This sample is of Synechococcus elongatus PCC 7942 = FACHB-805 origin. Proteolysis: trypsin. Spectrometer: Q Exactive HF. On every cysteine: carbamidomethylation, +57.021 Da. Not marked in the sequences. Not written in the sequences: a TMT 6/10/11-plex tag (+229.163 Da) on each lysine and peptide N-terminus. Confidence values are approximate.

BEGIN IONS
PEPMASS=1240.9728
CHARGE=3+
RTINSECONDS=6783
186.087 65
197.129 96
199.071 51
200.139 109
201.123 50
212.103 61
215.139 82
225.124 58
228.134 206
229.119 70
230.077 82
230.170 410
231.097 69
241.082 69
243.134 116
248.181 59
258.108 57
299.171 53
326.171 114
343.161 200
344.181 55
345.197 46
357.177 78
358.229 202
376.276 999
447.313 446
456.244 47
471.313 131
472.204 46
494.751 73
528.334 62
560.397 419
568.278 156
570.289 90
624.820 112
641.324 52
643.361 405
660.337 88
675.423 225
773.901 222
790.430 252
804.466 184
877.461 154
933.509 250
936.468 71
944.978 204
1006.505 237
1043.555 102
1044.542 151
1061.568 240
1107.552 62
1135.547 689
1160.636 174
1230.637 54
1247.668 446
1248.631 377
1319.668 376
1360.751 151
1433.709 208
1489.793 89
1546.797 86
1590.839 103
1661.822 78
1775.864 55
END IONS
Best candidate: QLGDFSEELANLDNLELTEISVQEEDLAK
Probability correct: 0.99
Modifications: only the fixed ones
Chemical formula: C156[13C]8H264N36[15N]2O59
Mass error: -1.9 ppm
Intensity explained: 87%
Observed mass: 3719.897 Da
Residues whose order the peaks leave open: L15-L17
Assigned peaks:
* 376.276 = y1
* 447.313 = y2
* 560.397 = y3
* 675.423 = y4
* 804.466 = y5
* 933.509 = y6
* 1061.568 = y7
* 1160.636 = y8
* 1247.668 = y9
* 1360.751 = y10
* 1489.793 = y11
* 1590.839 = y12
* 358.229 = b1
* 471.313 = b2
* 528.334 = b3
* 643.361 = b4
* 790.430 = b5
* 877.461 = b6
* 1006.505 = b7
* 1135.547 = b8
* 1248.631 = b9
* 1319.668 = b10
* 1433.709 = b11
* 1546.797 = b12
* 1661.822 = b13
* 1775.864 = b14
* 1043.555 = y7-H2O
* 1044.542 = y7-NH3
* 1107.552 = a8
* 186.087 = internal AN
* 197.129 = internal LT-H2O
* 200.139 = internal NL-CO
* 201.123 = internal IS
* 215.139 = internal LT
* 225.124 = internal EL-H2O
* 228.134 = internal NL
* 229.119 = internal LD
* 230.077 = internal DN
* 231.097 = internal TE
* 243.134 = internal EL
* 258.108 = internal QE
* 299.171 = internal LAN
* 326.171 = internal ELT-H2O
* 343.161 = internal NLD
* 344.181 = internal ELT
* 357.177 = internal NLE
* 456.244 = internal LDNL
* 472.204 = internal DNLE
* 230.170 = tag ion